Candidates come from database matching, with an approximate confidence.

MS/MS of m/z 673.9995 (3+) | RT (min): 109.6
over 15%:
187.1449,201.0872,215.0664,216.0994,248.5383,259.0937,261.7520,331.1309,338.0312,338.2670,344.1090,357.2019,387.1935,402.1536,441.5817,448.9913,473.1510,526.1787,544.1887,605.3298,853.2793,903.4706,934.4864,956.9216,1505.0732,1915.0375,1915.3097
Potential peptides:
1. [+27.9949]-DAEEAISQTIDTIVDMIK, probability 0.40
Fragment annotation:
* 215.0664 = b2
* 344.1090 = b3
* 473.1510 = b4
* 526.1787 = b5-H2O
* 544.1887 = b5
* 605.3298 = y5
* 903.4706 = y16²⁺
* 934.4864 = y8

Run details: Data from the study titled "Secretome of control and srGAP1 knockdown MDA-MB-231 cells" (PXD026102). The sample comes from Homo sapiens. The sample: strain: MDA-MB-231; material: conditioned medium (secretome); health: breast cancer; time: 48 h conditioning. The enzyme used for digestion was trypsin. MS/MS acquired on Q Exactive HF.